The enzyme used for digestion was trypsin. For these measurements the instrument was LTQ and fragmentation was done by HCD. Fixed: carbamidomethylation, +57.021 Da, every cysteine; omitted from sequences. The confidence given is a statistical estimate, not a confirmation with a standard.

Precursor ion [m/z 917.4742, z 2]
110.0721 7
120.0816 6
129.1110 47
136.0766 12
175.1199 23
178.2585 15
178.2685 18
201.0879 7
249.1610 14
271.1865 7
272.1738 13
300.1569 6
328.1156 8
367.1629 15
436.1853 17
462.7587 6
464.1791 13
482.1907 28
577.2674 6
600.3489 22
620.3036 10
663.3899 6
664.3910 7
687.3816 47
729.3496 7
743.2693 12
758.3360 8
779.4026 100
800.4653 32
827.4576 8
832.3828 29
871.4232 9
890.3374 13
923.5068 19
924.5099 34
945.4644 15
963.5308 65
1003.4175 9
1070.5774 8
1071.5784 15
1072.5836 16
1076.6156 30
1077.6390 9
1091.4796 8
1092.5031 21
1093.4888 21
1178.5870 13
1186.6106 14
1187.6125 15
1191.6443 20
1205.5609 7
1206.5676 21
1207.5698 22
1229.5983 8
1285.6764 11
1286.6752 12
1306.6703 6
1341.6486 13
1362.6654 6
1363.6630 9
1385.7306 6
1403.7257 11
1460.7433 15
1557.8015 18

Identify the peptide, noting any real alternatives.
YLPGPDDIYISPSQIR [99%]

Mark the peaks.
Imm-Y 136.0766
y1 175.1199
a2 249.1610
int PDD 328.1156
int PGPD 367.1629
int PGPDD 482.1907
y5 600.3489
y6 687.3816
b7 758.3360
y14++ 779.4026
y7 800.4653
b8 871.4232
y8 963.5308
y9 1076.6156
y10 1191.6443
y11 1306.6703
y12 1403.7257
y13 1460.7433
y14 1557.8015

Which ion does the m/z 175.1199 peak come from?
What appears at m/z 175.1199 is y1, namely the last residue (R), charge 1+.